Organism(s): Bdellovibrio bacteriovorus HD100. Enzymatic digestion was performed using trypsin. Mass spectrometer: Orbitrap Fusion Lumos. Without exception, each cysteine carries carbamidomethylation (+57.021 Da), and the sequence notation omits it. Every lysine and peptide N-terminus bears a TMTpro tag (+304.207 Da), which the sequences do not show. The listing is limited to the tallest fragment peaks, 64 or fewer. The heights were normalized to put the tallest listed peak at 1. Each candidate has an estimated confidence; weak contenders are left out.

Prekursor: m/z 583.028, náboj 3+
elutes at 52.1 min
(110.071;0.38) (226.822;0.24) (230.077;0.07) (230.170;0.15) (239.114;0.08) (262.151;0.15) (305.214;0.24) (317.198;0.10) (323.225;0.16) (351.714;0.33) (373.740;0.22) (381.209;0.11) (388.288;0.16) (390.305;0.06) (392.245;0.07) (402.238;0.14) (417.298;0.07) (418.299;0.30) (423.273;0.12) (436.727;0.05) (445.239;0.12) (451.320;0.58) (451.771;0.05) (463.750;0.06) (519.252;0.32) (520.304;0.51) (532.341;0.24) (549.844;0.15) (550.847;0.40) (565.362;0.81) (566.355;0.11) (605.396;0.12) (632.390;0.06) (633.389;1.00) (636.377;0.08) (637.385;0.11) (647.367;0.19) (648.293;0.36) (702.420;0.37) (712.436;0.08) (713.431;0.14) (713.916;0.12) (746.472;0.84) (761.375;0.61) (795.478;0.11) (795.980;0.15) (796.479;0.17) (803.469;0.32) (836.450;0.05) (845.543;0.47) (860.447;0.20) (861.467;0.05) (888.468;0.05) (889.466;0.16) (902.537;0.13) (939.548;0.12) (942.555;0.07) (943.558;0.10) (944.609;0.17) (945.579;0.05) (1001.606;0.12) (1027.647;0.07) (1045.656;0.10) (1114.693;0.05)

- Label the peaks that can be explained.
  - 451.320: y1 +K
- 565.362: y2 +N
- 702.420: y3 +H
- 351.714: y3++
- 803.469: y4 +T
- 402.238: y4++
- 902.537: y5 +V
- 451.771: y5++
- 1001.606: y6 +V
- 1114.693: y7 +I
- 392.245: b1 +S
- 520.304: b2 +Q
- 633.389: b3 +I
- 746.472: b4 +I
- 845.543: b5 +V
- 944.609: b6 +V
- 1045.656: b7 +T
- 1027.647: b7-H2O
- 605.396: a3
- 239.114: int TH
- 110.071: Imm-H
- 305.214: tag ion

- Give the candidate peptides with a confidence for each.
  SQIIVVTHNK
Confidence: 99%
Looks chimeric with: INDNQVIEGAESR [z=3] - y2 262.151, y5 519.252, b2 532.341, b3 647.367, y6 648.293, y7 761.375, y8 860.447, b5 889.466